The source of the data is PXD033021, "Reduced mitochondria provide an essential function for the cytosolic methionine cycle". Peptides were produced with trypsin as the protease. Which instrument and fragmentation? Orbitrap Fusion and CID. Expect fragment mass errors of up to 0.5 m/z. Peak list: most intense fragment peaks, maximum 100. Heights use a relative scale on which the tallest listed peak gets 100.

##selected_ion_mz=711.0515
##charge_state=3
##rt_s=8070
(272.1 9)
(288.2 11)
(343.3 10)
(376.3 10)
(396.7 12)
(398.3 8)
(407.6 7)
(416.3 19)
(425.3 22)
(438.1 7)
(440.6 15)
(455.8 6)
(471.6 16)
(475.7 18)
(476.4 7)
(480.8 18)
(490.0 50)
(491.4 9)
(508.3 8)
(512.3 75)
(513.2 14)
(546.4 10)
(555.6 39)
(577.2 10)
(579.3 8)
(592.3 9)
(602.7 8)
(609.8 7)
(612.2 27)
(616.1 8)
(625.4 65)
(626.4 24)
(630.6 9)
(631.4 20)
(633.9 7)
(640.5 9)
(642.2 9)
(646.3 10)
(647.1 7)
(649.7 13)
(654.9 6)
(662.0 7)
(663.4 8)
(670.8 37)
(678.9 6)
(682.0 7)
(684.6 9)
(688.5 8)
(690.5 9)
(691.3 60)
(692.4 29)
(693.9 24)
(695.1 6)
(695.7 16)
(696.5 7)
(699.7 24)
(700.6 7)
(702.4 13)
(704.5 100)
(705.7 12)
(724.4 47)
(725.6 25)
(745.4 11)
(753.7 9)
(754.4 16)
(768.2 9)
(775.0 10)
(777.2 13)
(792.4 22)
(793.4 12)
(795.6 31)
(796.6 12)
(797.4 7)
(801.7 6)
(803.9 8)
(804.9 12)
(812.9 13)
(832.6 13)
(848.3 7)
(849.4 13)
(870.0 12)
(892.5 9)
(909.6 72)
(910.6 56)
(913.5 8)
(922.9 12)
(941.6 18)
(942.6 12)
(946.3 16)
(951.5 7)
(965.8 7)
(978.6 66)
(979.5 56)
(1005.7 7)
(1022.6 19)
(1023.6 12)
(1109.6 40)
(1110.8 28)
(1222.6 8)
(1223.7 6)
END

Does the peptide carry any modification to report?
Yes, the peptide has a TMT 6/10/11-plex tag on the N-terminus.

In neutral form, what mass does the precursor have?
2130.133 Da [(m/z − 1.00728) × 3].

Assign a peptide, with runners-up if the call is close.
1. (tmt)-SSSTVTGEMINAVISHLR: near certain

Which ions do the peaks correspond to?
704.5  b12++
512.3  y4
909.6  y8
978.6  b8
625.4  y5
691.3  b5
724.4  y6
1109.6  b9
555.6  b9++
670.8  y12++
795.6  y7
692.4  b5 13C
725.6  y6 13C
626.4  y5 13C
792.4  b6
425.3  y3
1022.6  y9
513.2  y4 13C
849.4  b7
796.6  y7 13C
793.4  b6 13C
1023.6  y9 13C
288.2  y2
546.4  b9-H2O++
376.3  a2
892.5  y8-NH3
592.3  b4
491.4  b3
398.3  y7++
663.4  a5
1222.6  b10
913.5  b16-H2O++
1223.7  b10 13C

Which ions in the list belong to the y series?
y2, y3, y4, y5, y6, y7, y8, y9 and y12.